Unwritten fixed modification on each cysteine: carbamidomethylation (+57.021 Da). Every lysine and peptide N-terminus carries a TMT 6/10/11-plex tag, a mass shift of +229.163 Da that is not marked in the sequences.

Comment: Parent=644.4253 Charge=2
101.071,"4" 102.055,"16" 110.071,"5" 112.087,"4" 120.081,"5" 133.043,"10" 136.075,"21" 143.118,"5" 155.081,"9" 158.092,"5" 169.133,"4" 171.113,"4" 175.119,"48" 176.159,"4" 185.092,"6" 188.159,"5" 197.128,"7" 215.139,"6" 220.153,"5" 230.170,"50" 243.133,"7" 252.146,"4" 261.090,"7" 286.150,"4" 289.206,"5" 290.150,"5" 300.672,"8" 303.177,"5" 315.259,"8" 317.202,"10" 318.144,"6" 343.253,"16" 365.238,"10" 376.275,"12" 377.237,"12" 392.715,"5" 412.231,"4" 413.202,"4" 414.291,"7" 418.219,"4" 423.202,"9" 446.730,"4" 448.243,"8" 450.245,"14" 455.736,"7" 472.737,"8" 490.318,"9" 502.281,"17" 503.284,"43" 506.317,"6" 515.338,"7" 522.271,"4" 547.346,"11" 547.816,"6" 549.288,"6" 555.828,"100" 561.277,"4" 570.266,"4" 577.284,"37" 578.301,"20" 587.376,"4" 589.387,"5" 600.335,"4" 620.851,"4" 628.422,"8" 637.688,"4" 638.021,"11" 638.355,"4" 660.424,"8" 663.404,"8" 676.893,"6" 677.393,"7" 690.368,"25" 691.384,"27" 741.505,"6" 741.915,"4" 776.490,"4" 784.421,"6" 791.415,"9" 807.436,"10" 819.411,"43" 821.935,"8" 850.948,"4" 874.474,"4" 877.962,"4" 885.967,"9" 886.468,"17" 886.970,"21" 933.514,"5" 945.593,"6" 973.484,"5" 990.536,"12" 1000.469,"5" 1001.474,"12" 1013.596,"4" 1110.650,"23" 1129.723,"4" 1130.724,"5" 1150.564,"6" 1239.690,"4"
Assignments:
* 376.275 = y1
* 490.318 = y3
* 660.424 = y5
* 945.593 = y8
* 343.253 = b1
* 414.291 = b2
* 515.338 = b3
* 628.422 = b4
* 741.505 = b5
* 315.259 = a1
* 230.170 = tag ion
Plausible peptides:
* LATLIGGGK (0.75)
Neutral mass: 1286.836 Da

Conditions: Sampled organism(s): Oceanidesulfovibrio marinus. The sample: run type: fraction series; strain: CS1; material: cells. Digestion was done with trypsin. For these measurements the instrument was Q Exactive Plus and fragmentation was done by HCD.